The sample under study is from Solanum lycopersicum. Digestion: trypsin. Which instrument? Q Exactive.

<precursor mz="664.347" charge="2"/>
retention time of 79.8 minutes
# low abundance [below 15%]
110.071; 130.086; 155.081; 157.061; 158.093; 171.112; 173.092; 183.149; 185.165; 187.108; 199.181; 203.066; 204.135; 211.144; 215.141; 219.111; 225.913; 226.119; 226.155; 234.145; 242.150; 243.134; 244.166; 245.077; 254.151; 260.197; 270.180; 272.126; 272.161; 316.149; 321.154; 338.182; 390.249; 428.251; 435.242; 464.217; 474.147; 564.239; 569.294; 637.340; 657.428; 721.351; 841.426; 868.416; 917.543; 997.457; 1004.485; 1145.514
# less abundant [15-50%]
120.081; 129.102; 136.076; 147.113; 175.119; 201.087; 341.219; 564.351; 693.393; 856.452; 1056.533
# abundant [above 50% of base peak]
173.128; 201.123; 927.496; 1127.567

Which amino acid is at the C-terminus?
Residue: arginine (R).

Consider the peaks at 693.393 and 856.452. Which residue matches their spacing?
A gap of 163.059 fits tyrosine (Y), residue mass 163.063.

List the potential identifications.
- SLAEAYELIYR 99%

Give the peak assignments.
a2: 173.128
b2: 201.123
y9: 1127.567
y7: 927.496
y8: 1056.533
y6: 856.452
immonium Y: 136.076
y1: 175.119
internal AE: 201.087
y5: 693.393
y4: 564.351
a3: 244.166
b3: 272.161
internal AE-28: 173.092
internal AEA: 272.126
internal EL-28: 215.141
y2: 338.182
y2-17: 321.154
internal EL: 243.134
b3-18: 254.151
y1-17: 158.093
Another precursor seems to contribute: SDLLEDTAFEFTDDSRK, charge 3, m/z 663.64; its peaks: y1 147.113, b2 203.066, b3 316.149, y6 721.351, y7 868.416, y8 997.457